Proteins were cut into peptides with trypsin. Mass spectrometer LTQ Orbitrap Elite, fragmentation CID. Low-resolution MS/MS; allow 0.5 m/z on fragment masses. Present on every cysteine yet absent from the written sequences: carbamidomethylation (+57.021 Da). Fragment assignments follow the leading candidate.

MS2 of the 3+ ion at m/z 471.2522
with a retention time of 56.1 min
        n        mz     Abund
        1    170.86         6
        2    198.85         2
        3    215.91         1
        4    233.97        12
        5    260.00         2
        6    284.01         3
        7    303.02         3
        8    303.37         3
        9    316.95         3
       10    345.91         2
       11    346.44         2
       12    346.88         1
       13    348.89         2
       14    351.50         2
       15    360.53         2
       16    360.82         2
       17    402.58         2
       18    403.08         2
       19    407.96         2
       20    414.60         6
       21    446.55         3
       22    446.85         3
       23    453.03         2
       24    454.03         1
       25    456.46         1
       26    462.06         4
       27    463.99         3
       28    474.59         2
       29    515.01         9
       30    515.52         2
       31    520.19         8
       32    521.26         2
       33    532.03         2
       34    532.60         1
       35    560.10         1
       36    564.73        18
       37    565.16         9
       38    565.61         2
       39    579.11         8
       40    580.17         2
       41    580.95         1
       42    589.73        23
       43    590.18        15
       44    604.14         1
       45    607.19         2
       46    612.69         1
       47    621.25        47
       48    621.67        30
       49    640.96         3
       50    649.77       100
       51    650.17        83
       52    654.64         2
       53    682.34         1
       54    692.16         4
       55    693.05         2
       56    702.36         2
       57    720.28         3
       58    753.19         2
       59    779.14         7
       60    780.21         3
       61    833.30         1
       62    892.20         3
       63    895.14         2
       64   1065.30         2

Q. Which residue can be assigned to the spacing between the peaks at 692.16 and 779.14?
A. Measured gap 86.98 versus residue mass 87.03: a match to serine (S).

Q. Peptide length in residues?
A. 13 amino acid residues.

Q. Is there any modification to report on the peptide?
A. Negative.

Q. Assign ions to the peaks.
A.
| m/z | ion |
|---|---|
| 170.86 | b2+ |
| 233.97 | y2+ |
| 284.01 | b3+ |
| 446.55 | y8++ |
| 463.99 | y4+ |
| 474.59 | b9++ |
| 515.01 | y9++ |
| 520.19 | b5+ |
| 521.26 | b5+ isotope |
| 564.73 | y10++ |
| 579.11 | y5+ |
| 580.17 | y5+ isotope |
| 589.73 | b11++ |
| 621.25 | y11++ |
| 649.77 | y12++ |
| 692.16 | y6+ |
| 720.28 | b7+ |
| 779.14 | y7+ |
| 780.21 | y7+ isotope |
| 892.20 | y8+ |

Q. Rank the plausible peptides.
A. LGLVHISIDDDSK - 99%